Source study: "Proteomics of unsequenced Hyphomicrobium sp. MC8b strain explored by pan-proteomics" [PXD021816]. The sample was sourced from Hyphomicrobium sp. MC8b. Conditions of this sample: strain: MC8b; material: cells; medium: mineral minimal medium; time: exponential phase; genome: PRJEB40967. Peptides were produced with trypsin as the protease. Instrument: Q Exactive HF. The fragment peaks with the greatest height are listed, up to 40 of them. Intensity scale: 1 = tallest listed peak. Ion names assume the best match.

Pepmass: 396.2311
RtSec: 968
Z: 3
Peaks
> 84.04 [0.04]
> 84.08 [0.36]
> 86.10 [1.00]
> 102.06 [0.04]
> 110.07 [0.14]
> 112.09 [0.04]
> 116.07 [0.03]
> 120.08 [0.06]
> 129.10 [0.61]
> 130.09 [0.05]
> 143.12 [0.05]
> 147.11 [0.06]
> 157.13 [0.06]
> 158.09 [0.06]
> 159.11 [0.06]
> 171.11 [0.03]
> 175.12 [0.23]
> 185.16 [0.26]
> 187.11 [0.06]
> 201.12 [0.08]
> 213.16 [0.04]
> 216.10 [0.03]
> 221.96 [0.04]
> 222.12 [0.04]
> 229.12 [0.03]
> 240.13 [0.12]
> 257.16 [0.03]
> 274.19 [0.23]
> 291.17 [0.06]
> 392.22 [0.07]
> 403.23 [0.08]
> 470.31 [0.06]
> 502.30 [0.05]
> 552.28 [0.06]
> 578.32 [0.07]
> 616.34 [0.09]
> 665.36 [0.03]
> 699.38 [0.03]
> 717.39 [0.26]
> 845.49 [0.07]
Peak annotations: 175.12 -> y1 +R, 274.19 -> y2 +V, 403.23 -> y3 +E, 502.30 -> y4 +V, 616.34 -> y5 +N, 717.39 -> y6 +T, 845.49 -> y7 +K, 213.16 -> b2 +IV, 158.09 -> y1-NH3, 257.16 -> y2-NH3, 699.38 -> y6-H2O, 185.16 -> a2, 201.12 -> internal VE-CO, 216.10 -> internal TN, 229.12 -> internal VE, 84.04 -> imm. E-H2O, 84.08 -> imm. K-NH3, 86.10 -> imm. L/I, 102.06 -> imm. E, 112.09 -> imm. R-NH3
Leading candidate: IVEKTNVEVR
How sure: 0.99
Mods: none
Elemental formula: C51H91N15O17
Theoretical neutral mass: 1185.6717 Da
Error: -0.2 ppm
Matched intensity: 64%
Bond coverage: 8 of 9